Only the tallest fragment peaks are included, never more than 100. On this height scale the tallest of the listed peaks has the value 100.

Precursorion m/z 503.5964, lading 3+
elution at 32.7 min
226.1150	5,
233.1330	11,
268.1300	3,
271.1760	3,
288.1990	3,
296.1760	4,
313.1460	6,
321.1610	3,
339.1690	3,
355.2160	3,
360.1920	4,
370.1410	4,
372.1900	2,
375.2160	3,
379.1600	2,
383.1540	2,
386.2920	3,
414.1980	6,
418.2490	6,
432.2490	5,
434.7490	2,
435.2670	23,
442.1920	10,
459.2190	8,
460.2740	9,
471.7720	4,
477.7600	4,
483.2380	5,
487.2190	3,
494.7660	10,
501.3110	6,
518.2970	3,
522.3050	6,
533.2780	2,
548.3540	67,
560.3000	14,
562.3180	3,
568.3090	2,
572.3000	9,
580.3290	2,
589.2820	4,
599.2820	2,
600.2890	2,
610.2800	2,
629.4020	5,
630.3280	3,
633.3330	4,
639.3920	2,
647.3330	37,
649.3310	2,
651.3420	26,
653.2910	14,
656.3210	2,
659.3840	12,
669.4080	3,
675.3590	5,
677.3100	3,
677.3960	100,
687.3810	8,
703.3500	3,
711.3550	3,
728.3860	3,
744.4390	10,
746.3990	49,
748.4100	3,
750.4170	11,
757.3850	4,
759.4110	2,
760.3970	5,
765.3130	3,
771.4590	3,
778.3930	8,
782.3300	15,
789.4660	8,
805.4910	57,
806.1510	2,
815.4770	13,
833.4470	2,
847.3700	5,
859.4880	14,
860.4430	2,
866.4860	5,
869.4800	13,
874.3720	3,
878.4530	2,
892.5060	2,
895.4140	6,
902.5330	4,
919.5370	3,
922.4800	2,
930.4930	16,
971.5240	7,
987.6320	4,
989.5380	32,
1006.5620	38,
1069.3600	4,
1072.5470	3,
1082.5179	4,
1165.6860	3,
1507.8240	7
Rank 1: DQKMSIHLIHMR
Est. probability: 85%
Competing matches: nothing close
Modifications: none; Elemental formula: C64H109N21O17S2; Calculated mass: 1507.7752 Da; Precursor error: -5.2 ppm; Matched intensity: 12%; Cleavages seen: 4 of 11; Protein: HIG1 domain family member 1C (HIGD1C, A8MV81); Position in protein: 52-63; Organism: Homo sapiens; Precursor neutral mass: 1507.767 Da
Fragment matches:
| m/z | ion |
|---|---|
| 1006.5620 | y8 |
| 989.5380 | y8-NH3 |
| 560.3000 | y9-H2O^2 |
| 460.2740 | y7^2 |
| 675.3590 | a6 |
| 703.3500 | b6 |
| 919.5370 | y7 |
| 372.1900 | b3 |

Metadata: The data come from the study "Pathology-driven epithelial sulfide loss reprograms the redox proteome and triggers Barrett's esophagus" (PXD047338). Biological source: Homo sapiens. The sample: material: esophageal biopsy. The enzyme used for digestion was trypsin. The spectra were recorded on timsTOF Pro 2.